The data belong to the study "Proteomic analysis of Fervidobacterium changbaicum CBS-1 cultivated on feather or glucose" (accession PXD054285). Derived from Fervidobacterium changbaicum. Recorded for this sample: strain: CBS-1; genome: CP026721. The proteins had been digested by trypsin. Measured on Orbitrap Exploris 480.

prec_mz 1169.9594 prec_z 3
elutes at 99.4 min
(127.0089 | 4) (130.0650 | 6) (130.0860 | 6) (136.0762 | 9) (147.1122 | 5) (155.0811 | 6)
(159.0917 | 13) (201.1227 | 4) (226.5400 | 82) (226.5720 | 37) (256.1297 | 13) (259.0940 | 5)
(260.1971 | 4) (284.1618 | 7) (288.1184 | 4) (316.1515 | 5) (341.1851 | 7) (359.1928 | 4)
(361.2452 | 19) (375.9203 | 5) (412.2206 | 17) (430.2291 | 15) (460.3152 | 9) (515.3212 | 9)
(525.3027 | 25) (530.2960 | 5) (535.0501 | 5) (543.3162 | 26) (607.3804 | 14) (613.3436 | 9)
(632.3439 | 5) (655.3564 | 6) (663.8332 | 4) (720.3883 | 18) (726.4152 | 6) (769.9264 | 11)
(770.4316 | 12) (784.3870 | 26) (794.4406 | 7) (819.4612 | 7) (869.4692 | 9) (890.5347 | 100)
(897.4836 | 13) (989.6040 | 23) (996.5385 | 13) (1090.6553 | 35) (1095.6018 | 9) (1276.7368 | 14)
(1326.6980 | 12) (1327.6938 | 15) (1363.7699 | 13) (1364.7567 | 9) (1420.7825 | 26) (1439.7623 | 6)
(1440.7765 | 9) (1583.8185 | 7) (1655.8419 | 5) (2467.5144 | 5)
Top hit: ALSGTLPTAGGATLDIVVTDAYGSWTVPSVFVTLK
Chance of being right: 0.99
Formula: C161H255N37O50
Monoisotopic mass: 3506.8549 Da
Share of listed intensity explained: 59%
Cleavages seen: 17 of 34
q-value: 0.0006
Taxon: Fervidobacterium changbaicum
Order not shown by the fragments: A1-T5, P7-G10, G11-D15, V17-A21, P28-V30
Peak assignments: 130.0860 is y1-17, 136.0762 is Imm-Y, 147.1122 is y1, 159.0917 is Imm-W, 201.1227 is int(LS), 260.1971 is y2, 284.1618 is int(VPS), 288.1184 is int(TDA), 316.1515 is int(VTD), 359.1928 is int(LSGT), 361.2452 is y3, 412.2206 is b5-18, 430.2291 is b5, 460.3152 is y4, 515.3212 is a6, 525.3027 is b6-18, 530.2960 is int(PSVFV), 543.3162 is b6, 607.3804 is y5, 794.4406 is b9-18, 869.4692 is b10, 890.5347 is y8, 989.6040 is y9, 1090.6553 is y10, 1276.7368 is y11, 1326.6980 is b15, 1327.6938 is b15 iso1, 1363.7699 is y12, 1420.7825 is y13, 1439.7623 is b16, 1440.7765 is b16 iso1, 1583.8185 is y14